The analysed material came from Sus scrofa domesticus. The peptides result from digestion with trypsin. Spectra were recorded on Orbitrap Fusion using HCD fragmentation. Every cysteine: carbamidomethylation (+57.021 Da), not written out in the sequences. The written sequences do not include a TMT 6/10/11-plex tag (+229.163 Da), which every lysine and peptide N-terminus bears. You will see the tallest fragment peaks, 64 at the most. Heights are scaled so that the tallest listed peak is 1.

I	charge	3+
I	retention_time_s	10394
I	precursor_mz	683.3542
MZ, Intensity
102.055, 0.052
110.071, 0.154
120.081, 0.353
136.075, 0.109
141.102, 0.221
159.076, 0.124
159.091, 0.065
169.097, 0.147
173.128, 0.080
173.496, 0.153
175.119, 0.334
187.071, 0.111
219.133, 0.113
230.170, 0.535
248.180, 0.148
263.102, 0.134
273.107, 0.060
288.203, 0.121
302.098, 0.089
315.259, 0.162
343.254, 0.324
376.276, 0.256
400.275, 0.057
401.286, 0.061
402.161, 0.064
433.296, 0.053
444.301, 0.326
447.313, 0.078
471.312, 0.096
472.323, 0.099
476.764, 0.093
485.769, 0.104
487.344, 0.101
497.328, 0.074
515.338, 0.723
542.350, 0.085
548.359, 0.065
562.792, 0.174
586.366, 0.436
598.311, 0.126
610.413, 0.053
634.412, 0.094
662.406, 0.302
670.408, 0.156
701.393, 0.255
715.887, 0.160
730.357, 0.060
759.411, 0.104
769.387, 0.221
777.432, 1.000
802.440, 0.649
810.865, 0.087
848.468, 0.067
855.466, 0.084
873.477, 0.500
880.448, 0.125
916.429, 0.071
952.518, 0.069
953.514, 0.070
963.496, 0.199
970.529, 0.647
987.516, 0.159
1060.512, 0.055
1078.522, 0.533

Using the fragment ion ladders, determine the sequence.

With m/z 683.3542 and charge 3+, the precursor has a neutral mass of 2047.041 Da.

y fragments, read from the C-terminus, starting with one water and one proton (19.018):
y1 175.119: +156.101 = R
y2 288.203: +113.084 = L/I
y3 401.286: +113.083 = L/I
y4 472.323: +71.037 = A
y5 586.366: +114.043 = N
y6 701.393: +115.027 = D
y7 802.440: +101.047 = T
y8 873.477: +71.037 = A
y9 970.529: +97.052 = P
The whole peptide (MH+) lies 1077.52 above the last y ion, matching a gap, left open

From a start of one proton (1.007), the b ions read from the N-terminal end:
b1 343.254: +342.247 = L/I with the terminal +229.16
b2 444.301: +101.047 = T
b3 515.338: +71.037 = A
b4 662.406: +147.068 = F
b5 777.432: +115.026 = D
b6 848.468: +71.036 = A
b7 963.496: +115.028 = D
b8 1078.522: +115.026 = D

Peptide: ITAFDADDPATDNALLR | calculated mass: 2047.042 Da. The ladders do not distinguish L from I.

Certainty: 99%
Assignments: 120.081 -> imm(F); 141.102 -> int(PA-CO); 159.076 -> int(DA-CO); 169.097 -> int(PA); 175.119 -> y1+; 187.071 -> int(DA); 230.170 -> cleaved tag; 263.102 -> int(FD); 288.203 -> y2+; 302.098 -> int(DAD); 315.259 -> a1+; 343.254 -> b1+; 401.286 -> y3+; 402.161 -> int(ATDN); 444.301 -> b2+; 472.323 -> y4+; 476.764 -> y9-H2O++; 485.769 -> y9++; 487.344 -> a3+; 497.328 -> b3-H2O+; 515.338 -> b3+; 586.366 -> y5+; 634.412 -> a4+; 662.406 -> b4+; 701.393 -> y6+; 777.432 -> b5+; 802.440 -> y7+; 848.468 -> b6+; 855.466 -> y8-H2O+; 873.477 -> y8+; 952.518 -> y9-H2O+; 953.514 -> y9-H2O+ isotope; 963.496 -> b7+; 970.529 -> y9+; 1060.512 -> b8-H2O+; 1078.522 -> b8+